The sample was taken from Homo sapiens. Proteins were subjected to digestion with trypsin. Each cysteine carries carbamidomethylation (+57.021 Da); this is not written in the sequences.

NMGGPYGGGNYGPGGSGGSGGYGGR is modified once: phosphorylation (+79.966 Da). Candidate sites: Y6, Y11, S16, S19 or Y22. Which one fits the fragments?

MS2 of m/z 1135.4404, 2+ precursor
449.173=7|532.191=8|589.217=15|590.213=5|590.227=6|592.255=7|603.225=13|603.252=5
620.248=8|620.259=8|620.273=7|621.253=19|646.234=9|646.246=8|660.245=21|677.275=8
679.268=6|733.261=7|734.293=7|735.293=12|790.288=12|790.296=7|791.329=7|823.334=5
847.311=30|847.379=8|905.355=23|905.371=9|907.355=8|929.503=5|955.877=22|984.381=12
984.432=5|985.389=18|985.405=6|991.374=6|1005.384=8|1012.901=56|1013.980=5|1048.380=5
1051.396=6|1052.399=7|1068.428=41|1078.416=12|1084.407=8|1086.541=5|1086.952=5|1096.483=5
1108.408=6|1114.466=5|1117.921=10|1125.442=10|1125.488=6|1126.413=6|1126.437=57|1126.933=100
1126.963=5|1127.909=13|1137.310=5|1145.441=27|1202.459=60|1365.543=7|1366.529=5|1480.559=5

Modification at Y22 explains y4 at 532.191, y5 at 589.217 and y6 at 646.234; modification at S19 does not. Compatible with y5 at 589.217, y8 at 790.288 and y9 at 847.311: Y22. Not compatible: S16. The fragment evidence, y9 at 847.311, b11 at 1068.428 and y14 at 1202.459, agrees with Y22 but not with Y11. So it is Y22: NMGGPYGGGNYGPGGSGGSGGY(+79.97)GGR.

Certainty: almost certain
Fragment ions: {"y4": 532.191, "y5": 589.217, "y6": 646.234, "y7": 733.261, "y8": 790.288, "y9": 847.311, "y11": 991.374, "y12": 1048.380, "y13": 1145.441, "y14": 1202.459, "y15": 1365.543, "y20++": 907.355, "y21++": 955.877, "y22++": 984.381, "y23++": 1012.901, "y24++": 1078.416, "b6": 620.248, "b7": 677.275, "b8": 734.293, "b9": 791.329, "b10": 905.355, "b11": 1068.428, "b12": 1125.442, "b6-NH3": 603.225, "b7-NH3": 660.245, "b11-NH3": 1051.396, "b12-NH3": 1108.408, "a6": 592.255, "prec-H2O++": 1126.437, "prec-NH3++": 1126.933}